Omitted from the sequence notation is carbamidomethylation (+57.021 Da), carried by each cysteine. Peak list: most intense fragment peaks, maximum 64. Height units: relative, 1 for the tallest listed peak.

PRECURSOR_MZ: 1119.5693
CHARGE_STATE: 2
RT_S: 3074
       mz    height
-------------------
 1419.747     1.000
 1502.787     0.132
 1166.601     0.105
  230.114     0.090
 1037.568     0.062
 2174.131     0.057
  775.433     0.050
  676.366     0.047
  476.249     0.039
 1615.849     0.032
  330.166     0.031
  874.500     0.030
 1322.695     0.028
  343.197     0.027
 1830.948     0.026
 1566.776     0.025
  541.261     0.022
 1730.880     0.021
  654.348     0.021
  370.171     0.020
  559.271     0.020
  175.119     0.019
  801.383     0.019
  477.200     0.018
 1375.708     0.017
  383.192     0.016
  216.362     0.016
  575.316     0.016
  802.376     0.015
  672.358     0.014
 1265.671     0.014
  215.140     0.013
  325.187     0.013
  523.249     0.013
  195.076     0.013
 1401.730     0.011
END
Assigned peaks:
175.119: y1 +R
476.249: y4 +TAE
575.316: y5 +V
676.366: y6 +T
775.433: y7 +V
874.500: y8 +V
1037.568: y9 +Y
1166.601: y10 +E
1265.671: y11 +V
1322.695: y12 +G
1419.747: y13 +P
1566.776: y14 +M(+15.99)
230.114: b2 +TQ
343.197: b3 +L
559.271: b5 +TD
672.358: b6 +L
1401.730: y13-H2O
1502.787: y14-CH4SO
325.187: b3-H2O
541.261: b5-H2O
654.348: b6-H2O
801.383: b7-H2O
802.376: b7-NH3
215.140: int. LT
330.166: int. LTD
383.192: int. PGVE
477.200: int. TDLM(+15.99)
Top hit: TQLTDLM(+15.99)PGVEYVVTVTAER - 0.99
PTMs: oxidation on M7 | Chemical formula: C97H160N24O34S | Precursor error: -0.4 ppm | Explained intensity: 90% | Backbone bonds with an ion: 15 of 19 | Observed mass: 2237.124 Da | Stretches of unproven order: T1-Q2, T4-D5, T17-E19

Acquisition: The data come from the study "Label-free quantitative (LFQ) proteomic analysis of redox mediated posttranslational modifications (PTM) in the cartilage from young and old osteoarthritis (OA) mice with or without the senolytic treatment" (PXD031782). Taxon: Mus musculus. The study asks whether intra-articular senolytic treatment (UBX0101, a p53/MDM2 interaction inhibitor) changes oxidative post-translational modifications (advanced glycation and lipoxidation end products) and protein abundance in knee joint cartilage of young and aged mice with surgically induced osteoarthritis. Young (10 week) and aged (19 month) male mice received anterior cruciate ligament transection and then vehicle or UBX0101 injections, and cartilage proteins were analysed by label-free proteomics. Experimental condition: strain: C57BL/6; material: knee joint cartilage; health: osteoarthritis (anterior cruciate ligament transection). For digestion, trypsin was used. What were the spectra measured on? Q Exactive HF.